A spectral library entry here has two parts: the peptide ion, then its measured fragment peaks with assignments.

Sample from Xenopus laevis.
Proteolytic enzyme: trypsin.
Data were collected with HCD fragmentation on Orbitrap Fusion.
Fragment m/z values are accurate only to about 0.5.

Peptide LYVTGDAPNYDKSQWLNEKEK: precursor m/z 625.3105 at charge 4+
129.13 36 y1-18
130.07 19
136.02 92 immonium Y
159.06 24 immonium W
173.07 26
175.15 20
201.10 24
244.14 28
249.11 100 a2
274.05 38
277.18 48 b2
299.16 17
300.13 11
316.15 21
345.13 11
357.12 7
381.23 13
399.27 9
402.26 7
404.19 11 y3
407.91 7
431.10 6
490.10 10
498.52 8
533.36 12 y4
534.43 10
559.44 23
561.42 12 y13^3+
588.27 17
593.87 47 y14^3+
616.91 18
617.96 20
620.32 27
647.20 20 y5
700.26 9
702.53 17
708.46 10 y18^3+
719.43 25
760.16 11
784.64 14 y12^2+
832.49 21 y13-18^2+
833.37 18
841.60 16 y13^2+
881.36 34
890.02 77 y14^2+
890.98 42
925.36 14 y15^2+
926.05 26
933.50 33
934.51 14
935.44 40
983.39 19 b17^2+ or y16^2+
1002.44 9 y17-18^2+
1011.66 44 y17^2+
1012.43 31
1019.34 10
1062.21 24 y18^2+
1062.97 26
1103.54 5
1117.59 5
1119.28 4
1135.60 5
1161.48 5 y9
1162.73 8
1245.56 2
1246.85 5
1286.80 2
1289.52 4 y10
1290.73 4
1295.69 2
1331.79 2
1336.88 3
1358.62 2
1359.53 2
1363.54 3
1377.60 2
1405.44 3
1407.80 1
1414.06 2
1420.46 2
1431.01 1
1438.85 2
1505.68 2
1518.81 2
1545.81 1
1567.85 2 y12
1569.59 2
1596.43 1
1618.81 2
1664.83 3 y13-17
1682.87 1
1683.98 1
1778.77 2 y14
ID confidence: 99%